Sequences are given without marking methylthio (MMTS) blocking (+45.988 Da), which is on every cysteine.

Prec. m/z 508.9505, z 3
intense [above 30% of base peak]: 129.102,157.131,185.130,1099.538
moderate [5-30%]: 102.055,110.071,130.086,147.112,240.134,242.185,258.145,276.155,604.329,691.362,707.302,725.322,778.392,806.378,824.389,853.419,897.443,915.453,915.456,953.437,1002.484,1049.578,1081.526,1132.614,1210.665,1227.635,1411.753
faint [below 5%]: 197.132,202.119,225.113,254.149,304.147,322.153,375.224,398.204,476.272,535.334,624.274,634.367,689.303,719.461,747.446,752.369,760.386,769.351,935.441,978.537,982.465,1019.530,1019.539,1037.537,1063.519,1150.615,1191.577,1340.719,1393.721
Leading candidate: IALKPSHSSGATVEK
Certainty: confident, 99%
Chemical formula: C66H113N19O22; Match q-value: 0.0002; Observed mass: 1523.830 Da; Residues the ladder does not order: none
Assigned peaks:
- 129.102: y1-H2O
- 157.131: a2
- 1099.538: y11
- 185.130: b2
- 778.392: y8
- 147.112: y1
- 1227.635: y12
- 130.086: y1-NH3
- 915.453: y9
- 1002.484: y10
- 258.145: y2-H2O
- 110.071: immonium H
- 691.362: y7
- 1081.526: y11-H2O
- 1411.753: y14
- 276.155: y2
- 1132.614: b12-H2O
- 604.329: y6
- 102.055: immonium E
- 242.185: internal LK
- 897.443: y9-H2O
- 1049.578: b11
- 375.224: y3
- 476.272: y4
- 719.461: a7
- 1150.615: b12
- 978.537: b10
- 1340.719: y13
- 760.386: y8-H2O
- 322.153: internal PSH
- 747.446: b7

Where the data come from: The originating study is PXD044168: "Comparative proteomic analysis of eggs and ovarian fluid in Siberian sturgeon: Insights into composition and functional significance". Taxon: Acipenser baerii. Protease for the digest: trypsin. Measured on Orbitrap Exploris 480.